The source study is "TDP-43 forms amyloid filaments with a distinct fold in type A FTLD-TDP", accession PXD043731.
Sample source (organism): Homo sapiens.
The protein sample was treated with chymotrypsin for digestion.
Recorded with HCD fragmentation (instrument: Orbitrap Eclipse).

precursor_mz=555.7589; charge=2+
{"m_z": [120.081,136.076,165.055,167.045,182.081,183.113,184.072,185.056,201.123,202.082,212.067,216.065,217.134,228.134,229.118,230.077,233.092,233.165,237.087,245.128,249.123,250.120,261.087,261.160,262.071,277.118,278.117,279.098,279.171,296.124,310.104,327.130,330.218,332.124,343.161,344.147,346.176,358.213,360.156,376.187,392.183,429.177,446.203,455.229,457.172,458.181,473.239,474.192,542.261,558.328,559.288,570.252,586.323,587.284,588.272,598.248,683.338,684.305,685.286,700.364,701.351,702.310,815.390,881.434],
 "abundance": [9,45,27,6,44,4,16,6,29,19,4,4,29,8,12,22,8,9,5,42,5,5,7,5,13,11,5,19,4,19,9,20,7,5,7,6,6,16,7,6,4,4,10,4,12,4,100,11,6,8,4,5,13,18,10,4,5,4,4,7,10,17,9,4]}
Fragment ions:
  120.081 immonium F
  136.076 immonium Y
  182.081 y1
  202.082 a2
  212.067 b2-H2O
  230.077 b2
  279.098 y2-NH3
  296.124 y2
  310.104 b3-NH3
  327.130 b3
  343.161 int(DLN)
  358.213 int(PFI)
  360.156 int(DPF)
  376.187 int(FID)
  392.183 y3-NH3
  457.172 b4-NH3
  473.239 int(DPFI)
  559.288 a5
  570.252 b5-NH3
  586.323 int(PFIDL)
  587.284 b5
  684.305 b6-H2O
  685.286 b6-NH3
  700.364 int(PFIDLN)
  702.310 b6
  815.390 b7
  881.434 y7
First choice: NDPFIDLNY (firm)
Chemical formula: C51H71N11O17
Calculated mass: 1109.5029 Da
Mass error: +0.3 ppm
Matched intensity: 55%
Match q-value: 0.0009
Source protein: Glyceraldehyde-3-phosphate dehydrogenase (GAPDH, P04406)
Organism: Homo sapiens
Observed mass: 1109.503 Da